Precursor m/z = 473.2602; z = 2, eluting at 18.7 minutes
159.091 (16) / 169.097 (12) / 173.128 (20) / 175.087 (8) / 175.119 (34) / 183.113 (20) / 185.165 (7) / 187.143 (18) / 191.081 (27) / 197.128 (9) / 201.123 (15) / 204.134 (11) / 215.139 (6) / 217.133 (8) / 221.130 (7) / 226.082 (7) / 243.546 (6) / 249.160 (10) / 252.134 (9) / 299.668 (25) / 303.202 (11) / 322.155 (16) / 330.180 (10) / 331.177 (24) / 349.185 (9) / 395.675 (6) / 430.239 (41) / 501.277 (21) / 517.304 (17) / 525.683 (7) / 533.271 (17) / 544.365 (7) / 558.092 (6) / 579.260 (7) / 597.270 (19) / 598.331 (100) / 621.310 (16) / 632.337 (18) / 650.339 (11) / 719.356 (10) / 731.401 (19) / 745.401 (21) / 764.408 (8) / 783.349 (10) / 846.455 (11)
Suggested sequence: VTFPAPSAR, 0.99
Mods: none
Elemental formula: C43H68N12O12
Calculated monoisotopic mass: 944.5080 Da
Bonds covered: 6 of 8
Neutral mass: 944.506 Da
Order taken from the database: P6-A8
Interpreted peaks: y1 175.119, y4 430.239, y5 501.277, y6 598.331, y6^2+ 299.668, y7 745.401, y8 846.455, b2 201.123, b2-H2O 183.113, b3-H2O 330.180, a2 173.128, int PA 169.097

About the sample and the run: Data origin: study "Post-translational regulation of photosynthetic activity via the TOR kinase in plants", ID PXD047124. Source species: Nicotiana benthamiana. The peptides come from proteins digested with trypsin. The measurements used Q Exactive as the mass spectrometer and HCD for fragmentation.